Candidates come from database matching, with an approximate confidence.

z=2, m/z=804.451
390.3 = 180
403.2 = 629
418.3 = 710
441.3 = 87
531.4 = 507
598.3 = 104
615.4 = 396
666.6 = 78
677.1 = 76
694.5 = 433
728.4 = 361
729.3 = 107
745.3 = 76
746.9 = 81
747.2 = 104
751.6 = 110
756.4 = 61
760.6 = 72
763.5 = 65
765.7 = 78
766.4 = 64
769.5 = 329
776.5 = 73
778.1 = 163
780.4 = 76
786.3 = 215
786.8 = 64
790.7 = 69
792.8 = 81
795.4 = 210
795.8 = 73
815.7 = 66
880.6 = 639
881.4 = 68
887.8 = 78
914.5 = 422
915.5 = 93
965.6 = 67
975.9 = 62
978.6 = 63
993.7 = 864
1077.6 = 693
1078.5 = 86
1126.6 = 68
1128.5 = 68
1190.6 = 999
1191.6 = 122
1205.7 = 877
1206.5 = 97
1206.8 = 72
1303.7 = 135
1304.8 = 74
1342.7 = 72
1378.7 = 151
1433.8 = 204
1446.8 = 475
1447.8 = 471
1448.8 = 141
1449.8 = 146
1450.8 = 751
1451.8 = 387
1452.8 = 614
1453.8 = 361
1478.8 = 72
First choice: (+304.21)-LLYGEIPDVER (almost certain, 99%)
Calculated monoisotopic mass: 1606.8891 Da; Protein match: Chaperone protein ClpB (clpB, A0A291QCB4); Position in protein: 503-513; Organism: Streptomyces formicae; Neutral mass: 1606.887 Da; Order not fixed by the main ion series: P7-D8
Assigned peaks:
m/z 390.3: a1
m/z 403.2: y3
m/z 418.3: b1
m/z 531.4: b2
m/z 598.3: y5-17
m/z 615.4: y5
m/z 666.6: a3
m/z 694.5: b3
m/z 728.4: y6
m/z 729.3: y6 isotope
m/z 751.6: b4
m/z 795.4: precursor-18^2
m/z 880.6: b5
m/z 881.4: b5 isotope
m/z 914.5: y8
m/z 915.5: y8 isotope
m/z 965.6: a6
m/z 993.7: b6
m/z 1077.6: y9
m/z 1078.5: y9 isotope
m/z 1190.6: y10
m/z 1191.6: y10 isotope
m/z 1205.7: b8
m/z 1304.8: b9
m/z 1433.8: b10

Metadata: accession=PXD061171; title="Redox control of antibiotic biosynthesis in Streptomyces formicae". Organism of origin: Streptomyces formicae. Experimental condition: material: whole-cell biomass; medium: SFM agar; time: 5 days growth. Protein cleavage by trypsin. Spectra were recorded on Orbitrap Eclipse using CID fragmentation. Fragment m/z values are accurate only to about 0.5.